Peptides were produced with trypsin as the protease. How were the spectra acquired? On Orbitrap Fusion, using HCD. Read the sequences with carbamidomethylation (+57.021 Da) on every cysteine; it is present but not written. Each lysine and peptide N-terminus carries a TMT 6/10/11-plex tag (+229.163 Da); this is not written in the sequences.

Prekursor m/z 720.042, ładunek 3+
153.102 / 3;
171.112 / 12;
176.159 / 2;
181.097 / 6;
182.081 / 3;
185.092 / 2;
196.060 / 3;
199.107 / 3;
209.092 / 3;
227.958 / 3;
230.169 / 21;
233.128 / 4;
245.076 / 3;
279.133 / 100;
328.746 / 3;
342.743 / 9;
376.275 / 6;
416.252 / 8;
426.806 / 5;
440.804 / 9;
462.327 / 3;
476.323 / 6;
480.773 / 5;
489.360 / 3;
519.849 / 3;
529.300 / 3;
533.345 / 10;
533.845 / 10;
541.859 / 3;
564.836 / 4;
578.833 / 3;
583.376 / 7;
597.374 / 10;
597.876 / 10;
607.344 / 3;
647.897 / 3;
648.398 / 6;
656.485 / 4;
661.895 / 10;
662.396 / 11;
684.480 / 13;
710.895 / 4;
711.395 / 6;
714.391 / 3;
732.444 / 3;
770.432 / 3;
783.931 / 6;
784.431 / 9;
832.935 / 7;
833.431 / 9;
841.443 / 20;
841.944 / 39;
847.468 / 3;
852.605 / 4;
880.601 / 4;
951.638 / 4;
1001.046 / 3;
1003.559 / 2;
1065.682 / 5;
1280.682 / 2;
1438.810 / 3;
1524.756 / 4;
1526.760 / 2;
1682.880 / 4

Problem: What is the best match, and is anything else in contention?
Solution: PKPVANQEDEDPTPY
P(correct): 99%

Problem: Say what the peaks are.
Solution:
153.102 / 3 none;
171.112 / 12 internal-VA;
176.159 / 2 none;
181.097 / 6 internal-PT-H2O;
182.081 / 3 y1;
185.092 / 2 none;
196.060 / 3 none;
199.107 / 3 internal-PT;
209.092 / 3 none;
227.958 / 3 none;
230.169 / 21 intact tag;
233.128 / 4 none;
245.076 / 3 internal-ED;
279.133 / 100 y2;
328.746 / 3 none;
342.743 / 9 b2++;
376.275 / 6 none;
416.252 / 8 none;
426.806 / 5 none;
440.804 / 9 b4++;
462.327 / 3 none;
476.323 / 6 b5++;
480.773 / 5 none;
489.360 / 3 none;
519.849 / 3 none;
529.300 / 3 none;
533.345 / 10 b6++;
533.845 / 10 b6++ M+1;
541.859 / 3 none;
564.836 / 4 none;
578.833 / 3 none;
583.376 / 7 none;
597.374 / 10 b7++;
597.876 / 10 b7++ M+1;
607.344 / 3 none;
647.897 / 3 none;
648.398 / 6 none;
656.485 / 4 a2;
661.895 / 10 b8++;
662.396 / 11 b8++ M+1;
684.480 / 13 b2;
710.895 / 4 b9-NH3++;
711.395 / 6 b9-NH3++ M+1;
714.391 / 3 none;
732.444 / 3 none;
770.432 / 3 none;
783.931 / 6 b10++;
784.431 / 9 b10++ M+1;
832.935 / 7 b11-NH3++;
833.431 / 9 b11-NH3++ M+1;
841.443 / 20 b11++;
841.944 / 39 b11++ M+1;
847.468 / 3 none;
852.605 / 4 a4;
880.601 / 4 b4;
951.638 / 4 b5;
1001.046 / 3 none;
1003.559 / 2 none;
1065.682 / 5 b6;
1280.682 / 2 none;
1438.810 / 3 none;
1524.756 / 4 none;
1526.760 / 2 none;
1682.880 / 4 none

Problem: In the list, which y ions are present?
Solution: y1 and y2.

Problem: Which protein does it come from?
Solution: Myosin heavy chain, muscle (Mhc, P05661), residues 2 to 16; number of other genes with the same peptide: 2.